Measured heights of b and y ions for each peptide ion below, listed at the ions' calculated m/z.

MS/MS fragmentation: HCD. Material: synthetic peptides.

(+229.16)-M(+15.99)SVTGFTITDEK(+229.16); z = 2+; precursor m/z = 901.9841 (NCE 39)
376.276 : 67% y1
377.206 : 14% b1
464.238 : 12% b2
505.318 : 100% y2
563.306 : 9% b3
620.345 : 21% y3
664.354 : 3% b4
721.393 : 37% y4
834.477 : 19% y5
868.444 : 4% b6
935.525 : 20% y6
969.491 : 3% b7
1082.593 : 10% y7
1139.615 : 27% y8
1240.662 : 20% y9
1339.731 : 13% y10
1426.763 : 13% y11

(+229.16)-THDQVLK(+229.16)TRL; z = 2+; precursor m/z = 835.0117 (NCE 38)
288.203 : 6% y2
331.218 : 49% b1
389.251 : 8% y3
468.277 : 22% b2
543.863 : 39% y7++
583.304 : 100% b3
640.890 : 8% b7++
669.906 : 37% y9++
691.414 : 4% b8++
711.362 : 20% b4
746.509 : 15% y4
769.464 : 24% b9++
810.431 : 16% b5
859.593 : 14% y5
923.515 : 9% b6
958.661 : 8% y6
1086.720 : 73% y7
1201.747 : 22% y8
1338.806 : 29% y9

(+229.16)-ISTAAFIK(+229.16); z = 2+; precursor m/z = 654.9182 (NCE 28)
343.254 : 100% b1
376.276 : 80% y1
430.286 : 29% b2
489.360 : 41% y2
531.334 : 26% b3
602.371 : 42% b4
636.428 : 43% y3
673.408 : 50% b5
707.465 : 45% y4
778.502 : 25% y5
820.477 : 38% b6
879.550 : 17% y6
933.561 : 32% b7
966.582 : 99% y7

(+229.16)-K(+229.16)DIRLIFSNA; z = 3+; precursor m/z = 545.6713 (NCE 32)
204.098 : 17% y2
291.130 : 6% y3
294.218 : 6% b1++
351.731 : 100% b2++
408.273 : 4% b3++
438.198 : 1% y4
486.324 : 11% b4++
542.866 : 8% b5++
599.408 : 14% b6++
672.942 : 18% b7++
702.455 : 23% b2
716.458 : 27% b8++
773.479 : 21% b9++
933.552 : 17% y8
1048.579 : 1% y9

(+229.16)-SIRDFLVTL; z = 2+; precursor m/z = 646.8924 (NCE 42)
132.102 : 14% y1
233.150 : 35% y2
317.202 : 8% b1
351.211 : 100% b4++
424.745 : 37% b5++
430.286 : 12% b2
481.287 : 52% b6++
530.821 : 23% b7++
581.345 : 9% b8++
586.387 : 2% b3
701.414 : 9% b4
848.483 : 11% b5
863.499 : 3% y7
961.567 : 20% b6
976.583 : 4% y8
1060.635 : 4% b7

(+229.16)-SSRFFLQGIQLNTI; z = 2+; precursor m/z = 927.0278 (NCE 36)
132.102 : 1% y1
233.150 : 10% y2
317.202 : 3% b1
347.193 : 2% y3
548.311 : 8% b7++
560.335 : 3% b3
576.822 : 26% b8++
633.364 : 30% b9++
697.393 : 100% b10++
707.404 : 1% b4
753.935 : 26% b11++
810.957 : 37% b12++
854.472 : 3% b5
861.480 : 7% b13++
967.556 : 6% b6
1095.615 : 6% b7
1152.636 : 7% b8
1265.720 : 7% b9
1393.779 : 6% b10
1506.863 : 1% b11

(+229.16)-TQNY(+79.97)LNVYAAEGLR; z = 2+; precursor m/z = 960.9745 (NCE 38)
175.119 : 79% y1
288.203 : 8% y2
331.218 : 58% b1
345.224 : 100% y3
459.276 : 38% b2
474.267 : 17% y4
545.304 : 33% y5
573.319 : 35% b3
616.341 : 28% y6
779.405 : 40% y7
816.349 : 28% b4
878.473 : 19% y8
929.433 : 20% b5
992.516 : 23% y9
1043.476 : 43% b6
1105.600 : 20% y10
1142.544 : 28% b7
1305.608 : 10% b8
1348.630 : 7% y11
1376.645 : 8% b9
1447.682 : 5% b10
1462.673 : 10% y12
1576.725 : 5% b11
1633.746 : 3% b12
1746.830 : 6% b13